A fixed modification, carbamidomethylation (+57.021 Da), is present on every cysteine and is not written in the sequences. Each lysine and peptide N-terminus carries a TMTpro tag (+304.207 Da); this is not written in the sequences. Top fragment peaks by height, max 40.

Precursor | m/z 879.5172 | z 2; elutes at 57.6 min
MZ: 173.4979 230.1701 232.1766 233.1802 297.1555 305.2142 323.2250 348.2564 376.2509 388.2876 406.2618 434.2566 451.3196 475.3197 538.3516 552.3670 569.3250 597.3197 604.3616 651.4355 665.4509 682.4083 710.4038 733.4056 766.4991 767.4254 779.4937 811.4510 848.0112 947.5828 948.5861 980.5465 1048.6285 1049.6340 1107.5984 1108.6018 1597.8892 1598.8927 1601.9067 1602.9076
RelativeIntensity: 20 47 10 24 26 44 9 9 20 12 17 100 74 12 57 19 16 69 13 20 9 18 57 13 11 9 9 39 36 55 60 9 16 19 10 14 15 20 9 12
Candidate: EYITPAQISK
Match probability: 99%
Alternatives: none close
Mass error: -1.2 ppm
Intensity explained: 67%
Cleavages seen: 8 of 9
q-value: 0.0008
From protein: E3 UFM1-protein ligase 1 (Ufl1, B2GV24)
Residues: 55-64
Organism: Rattus norvegicus
Stretches of unproven order: P5-A6
Identified fragments:
* 297.1555 = PAQ internal
* 305.2142 = tag ion
* 406.2618 = a(1)
* 434.2566 = b(1)
* 451.3196 = y(1)
* 538.3516 = y(2)
* 569.3250 = a(2)
* 597.3197 = b(2)
* 651.4355 = y(3)
* 682.4083 = a(3)
* 710.4038 = b(3)
* 779.4937 = y(4)
* 811.4510 = b(4)
* 947.5828 = y(6)
* 948.5861 = y(6) M+1
* 1048.6285 = y(7)
* 1049.6340 = y(7) M+1
* 1107.5984 = b(7)

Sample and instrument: Organism of origin: Rattus norvegicus. Brain proteomes of two parental rat strains and 29 HXB/BXH recombinant inbred strains were profiled by TMT-based proteomics to map genetic regulation of protein expression. Runs are fractions of pooled TMT-labelled samples, so individual strains are mixed within each run. The proteins were cleaved with trypsin. Recorded with HCD fragmentation (instrument: Orbitrap Fusion).